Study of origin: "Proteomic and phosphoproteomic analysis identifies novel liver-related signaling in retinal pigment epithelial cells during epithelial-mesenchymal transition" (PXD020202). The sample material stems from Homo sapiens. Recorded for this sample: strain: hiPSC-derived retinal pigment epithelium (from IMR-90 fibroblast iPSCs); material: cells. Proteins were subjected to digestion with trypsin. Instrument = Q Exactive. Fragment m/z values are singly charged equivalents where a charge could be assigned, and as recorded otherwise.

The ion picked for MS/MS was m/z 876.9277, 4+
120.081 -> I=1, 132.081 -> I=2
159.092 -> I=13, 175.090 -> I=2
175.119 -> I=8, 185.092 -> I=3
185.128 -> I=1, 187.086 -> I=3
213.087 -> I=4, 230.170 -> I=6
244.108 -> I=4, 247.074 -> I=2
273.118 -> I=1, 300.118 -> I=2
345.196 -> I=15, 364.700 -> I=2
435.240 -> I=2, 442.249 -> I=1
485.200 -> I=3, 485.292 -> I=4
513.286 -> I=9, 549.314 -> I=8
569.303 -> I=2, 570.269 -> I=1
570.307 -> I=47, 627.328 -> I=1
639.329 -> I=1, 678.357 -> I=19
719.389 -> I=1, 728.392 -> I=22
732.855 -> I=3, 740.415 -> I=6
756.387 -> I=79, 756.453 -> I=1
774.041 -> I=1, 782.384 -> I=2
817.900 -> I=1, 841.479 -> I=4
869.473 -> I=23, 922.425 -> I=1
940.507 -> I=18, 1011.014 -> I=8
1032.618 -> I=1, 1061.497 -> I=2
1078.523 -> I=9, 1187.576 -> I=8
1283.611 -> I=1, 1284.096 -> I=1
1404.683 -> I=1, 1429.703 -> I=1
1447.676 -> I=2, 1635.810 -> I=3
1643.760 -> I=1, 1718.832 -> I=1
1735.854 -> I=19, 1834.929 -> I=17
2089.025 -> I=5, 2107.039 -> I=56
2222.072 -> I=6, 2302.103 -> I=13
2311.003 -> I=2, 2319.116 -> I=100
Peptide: (tmt)-DPAGWLAMDPDSGQVTAVGTLDREDEQFVR [confident]
PTMs: a TMT 6/10/11-plex tag on the N-terminus
Chemical formula: C148[13C]4H235N40[15N]O52S
Calculated mass: 3503.6830 Da
Mass error: -0.4 ppm
Cleavages seen: 19 of 29
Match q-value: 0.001
Source protein: Cadherin-3 (CDH3, P22223)
Protein positions: 481-510
Taxon: Homo sapiens
Peak labels:
175.12: y1 +R
549.31: y4 +QFV
678.36: y5 +E
922.43: y7 +ED
1078.52: y8 +R
732.86: y12²⁺
782.38: y13²⁺ +V
1735.85: y15 +TA
1834.93: y16 +V
2107.04: y19 +SGQ
2222.07: y20 +D
2319.12: y21 +P
345.20: b1 +(tmt)-D
442.25: b2 +P
513.29: b3 +A
570.31: b4 +G
756.39: b5 +W
869.47: b6 +L
940.51: b7 +A
1061.50: y8-NH3
1447.68: y12-NH3
1718.83: y15-NH3
2089.03: y19-H2O
2302.10: y21-NH3
485.29: a3
728.39: a5
841.48: a6
185.09: int. DP-CO
185.13: int. LA
213.09: int. DP
244.11: int. GW
247.07: int. MD
273.12: int. SGQ
300.12: int. PDS
485.20: int. PDSGQ
120.08: imm. F
159.09: imm. W
230.17: whole tag